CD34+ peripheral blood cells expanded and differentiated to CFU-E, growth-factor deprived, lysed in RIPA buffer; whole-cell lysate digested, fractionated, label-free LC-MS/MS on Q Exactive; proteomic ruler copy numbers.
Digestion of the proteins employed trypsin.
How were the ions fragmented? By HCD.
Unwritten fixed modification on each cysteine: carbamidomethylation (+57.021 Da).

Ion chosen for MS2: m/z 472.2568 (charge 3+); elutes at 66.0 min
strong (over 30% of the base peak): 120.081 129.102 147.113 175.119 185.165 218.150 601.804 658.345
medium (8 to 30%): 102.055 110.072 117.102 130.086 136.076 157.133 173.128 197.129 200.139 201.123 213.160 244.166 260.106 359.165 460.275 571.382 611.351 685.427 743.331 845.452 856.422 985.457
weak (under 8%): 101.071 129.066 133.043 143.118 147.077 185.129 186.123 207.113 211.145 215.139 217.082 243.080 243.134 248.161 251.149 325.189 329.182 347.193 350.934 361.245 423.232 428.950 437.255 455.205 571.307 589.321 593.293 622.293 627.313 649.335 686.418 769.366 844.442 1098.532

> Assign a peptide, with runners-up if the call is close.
{"VLSRDPSAELEAK": 0.99}

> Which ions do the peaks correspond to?
102.06 Imm-E, 129.10 y1-H2O+, 130.09 y1-NH3+, 147.11 y1+, 185.17 a2+, 200.14 y2-H2O+, 201.12 y2-NH3+, 213.16 b2+, 218.15 y2+, 329.18 y3-H2O+, 347.19 y3+, 359.17 internal-SRD, 460.28 y4+, 571.31 y5-H2O+, 589.32 y5+, 593.29 y11-NH3++, 601.80 y11++, 649.34 y12-H2O++, 658.35 y12++, 844.44 y8+

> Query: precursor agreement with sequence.
Expected m/z 472.2561; deviation +1.6 ppm.

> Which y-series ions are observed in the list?
y1, y2, y3, y4, y5, y8, y11 and y12.

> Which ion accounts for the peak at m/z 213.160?
m/z 213.160 = b2+; the first 2 residues (VL), charge 1+.